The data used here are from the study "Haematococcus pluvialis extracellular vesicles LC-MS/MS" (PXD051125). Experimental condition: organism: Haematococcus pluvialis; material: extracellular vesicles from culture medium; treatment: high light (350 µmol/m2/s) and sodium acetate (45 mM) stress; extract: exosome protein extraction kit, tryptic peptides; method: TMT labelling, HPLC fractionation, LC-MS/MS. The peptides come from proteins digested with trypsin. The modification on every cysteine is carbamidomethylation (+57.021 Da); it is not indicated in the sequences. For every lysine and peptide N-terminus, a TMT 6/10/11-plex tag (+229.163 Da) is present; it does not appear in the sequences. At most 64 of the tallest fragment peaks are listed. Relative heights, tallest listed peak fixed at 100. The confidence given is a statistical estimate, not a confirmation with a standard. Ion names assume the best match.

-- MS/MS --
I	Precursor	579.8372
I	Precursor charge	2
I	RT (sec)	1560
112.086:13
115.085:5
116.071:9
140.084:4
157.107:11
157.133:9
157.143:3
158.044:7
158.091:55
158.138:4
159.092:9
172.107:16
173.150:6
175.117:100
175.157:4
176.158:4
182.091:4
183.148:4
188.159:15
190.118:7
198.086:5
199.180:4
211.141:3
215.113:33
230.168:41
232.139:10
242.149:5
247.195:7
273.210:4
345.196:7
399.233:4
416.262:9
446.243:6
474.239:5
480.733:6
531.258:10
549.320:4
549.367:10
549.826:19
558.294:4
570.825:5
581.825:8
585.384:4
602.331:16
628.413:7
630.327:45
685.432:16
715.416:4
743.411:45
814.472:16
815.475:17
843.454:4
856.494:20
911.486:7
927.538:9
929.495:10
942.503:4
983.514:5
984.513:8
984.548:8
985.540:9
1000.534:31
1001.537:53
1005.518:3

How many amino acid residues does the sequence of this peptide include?
Residue count: 9.

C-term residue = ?
The residue is arginine (R).

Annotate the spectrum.
y_1+ 175.12
y_2+ 232.14
y_4+ 416.26
y_6+ 628.41
y_7+ 685.43
y_8+ 814.47
b_1+ 345.20
b_2+ 474.24
b_3+ 531.26
b_4+ 630.33
b_5+ 743.41
b_6+ 856.49
b_7+ 927.54
b_8+ 984.55
y_1-H2O+ 157.11
y_1-NH3+ 158.09
y_2-NH3+ 215.11
y_4-NH3+ 399.23
a_2+ 446.24
a_4+ 602.33
a_5+ 715.42
prec-H2O++ 570.83
LAG internal 242.15
Imm-R-NH3 112.09
cleaved tag 230.17
y_1-NH3+ isotope 159.09

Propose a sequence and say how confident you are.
{"DEGVILAGR": "99%"}

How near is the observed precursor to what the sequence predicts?
Against the calculated m/z of 579.8376, the error is -0.8 ppm.

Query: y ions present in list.
y1, y2, y4, y6, y7 and y8.